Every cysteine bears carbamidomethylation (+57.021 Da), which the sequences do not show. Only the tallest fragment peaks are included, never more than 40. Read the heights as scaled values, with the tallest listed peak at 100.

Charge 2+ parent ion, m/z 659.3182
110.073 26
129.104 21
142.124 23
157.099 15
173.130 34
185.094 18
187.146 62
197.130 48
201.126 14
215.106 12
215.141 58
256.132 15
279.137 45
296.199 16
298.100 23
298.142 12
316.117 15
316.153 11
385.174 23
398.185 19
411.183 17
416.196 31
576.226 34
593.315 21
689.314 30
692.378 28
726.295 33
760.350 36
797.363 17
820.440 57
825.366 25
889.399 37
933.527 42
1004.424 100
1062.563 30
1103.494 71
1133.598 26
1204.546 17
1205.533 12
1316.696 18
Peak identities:
y2 279.14
y3 416.20
y4 576.23
y5 689.31
y6 760.35
y7 889.40
y8 1004.42
y9 1103.49
y10 1204.55
b2 215.14
y3-H2O 398.19
b2-H2O 197.13
b3-H2O 296.20
a2 187.15
int(TV-CO) 173.13
int(TV) 201.13
int(VD) 215.11
int(CH) 298.10
int(TVD-H2O) 298.14
int(DEA) 316.12
int(TVD) 316.15
int(LCH) 411.18
imm(H) 110.07
Peptide: ITVDEALCHPY (almost certain)
Modified residues: only the fixed ones
Precursor mass error: +11.2 ppm
Explained intensity: 64%
Cleavages seen: 9 of 10
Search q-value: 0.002
Neutral mass: 1316.622 Da
Residues whose order the peaks leave open: P10-Y11

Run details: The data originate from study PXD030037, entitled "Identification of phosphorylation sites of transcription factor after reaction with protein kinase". The sample was sourced from Malus domestica. Conditions of this sample: extract: in-gel chymotrypsin digest. Proteins were cut into peptides with chymotrypsin. The measurements were made on Q Exactive.